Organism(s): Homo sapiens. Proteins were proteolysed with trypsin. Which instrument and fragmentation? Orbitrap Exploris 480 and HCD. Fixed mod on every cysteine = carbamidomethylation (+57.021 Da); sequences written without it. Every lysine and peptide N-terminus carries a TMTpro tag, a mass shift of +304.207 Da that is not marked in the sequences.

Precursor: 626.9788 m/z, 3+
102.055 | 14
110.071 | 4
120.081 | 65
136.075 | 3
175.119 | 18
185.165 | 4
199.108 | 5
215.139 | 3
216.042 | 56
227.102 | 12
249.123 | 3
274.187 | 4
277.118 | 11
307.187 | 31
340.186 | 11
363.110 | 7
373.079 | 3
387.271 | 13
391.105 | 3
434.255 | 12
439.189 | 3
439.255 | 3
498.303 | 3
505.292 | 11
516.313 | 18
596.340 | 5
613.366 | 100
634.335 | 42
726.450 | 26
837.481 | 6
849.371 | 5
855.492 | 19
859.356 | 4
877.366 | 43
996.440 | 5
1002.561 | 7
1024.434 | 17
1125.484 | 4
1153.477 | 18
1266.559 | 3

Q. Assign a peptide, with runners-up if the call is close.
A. EAEY(+79.97)FELPELVR (confident)

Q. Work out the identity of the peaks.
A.
102.055	immonium E
120.081	immonium F
136.075	immonium Y
175.119	y1
199.108	internal PE-CO
216.042	immonium Y(ph)
227.102	internal PE
249.123	internal FE-CO
274.187	y2
277.118	internal FE
307.187	y5 2+
340.186	internal ELP
363.110	internal Y(+79.97)F-CO
373.079	internal EY(+79.97)
387.271	y3
391.105	internal Y(+79.97)F
434.255	b1
439.255	internal PELV
498.303	y4-H2O
505.292	b2
516.313	y4
596.340	y5-NH3
613.366	y5
634.335	b3
726.450	y6
837.481	y7-H2O
849.371	a4
855.492	y7
859.356	b4-H2O
877.366	b4
996.440	a5
1002.561	y8
1024.434	b5
1125.484	a6
1153.477	b6
1266.559	b7